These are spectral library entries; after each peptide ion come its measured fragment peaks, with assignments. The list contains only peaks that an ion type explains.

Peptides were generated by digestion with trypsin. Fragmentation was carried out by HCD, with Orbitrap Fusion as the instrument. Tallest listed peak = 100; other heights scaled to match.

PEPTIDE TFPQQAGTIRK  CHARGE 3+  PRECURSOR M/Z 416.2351
120.081:31.81 = Imm-F
129.066:4.77 = int(AG)
129.102:20.41 = y1-H2O
130.086:4.66 = y1-NH3
147.113:8.09 = y1
198.123:10.49 = int(PQ-CO)
221.129:100.00 = a2
226.119:31.05 = int(PQ)
249.123:4.41 = b2
286.188:4.47 = y2-NH3
303.214:4.40 = y2
354.177:10.47 = int(PQQ)
442.260:10.27 = y8-H2O^2
499.791:6.32 = y9^2
574.369:16.27 = y5
645.406:15.77 = y6
756.433:4.65 = y7-NH3
773.464:29.61 = y7
884.500:7.50 = y8-NH3
901.525:9.69 = y8
Estimated probability: 0.99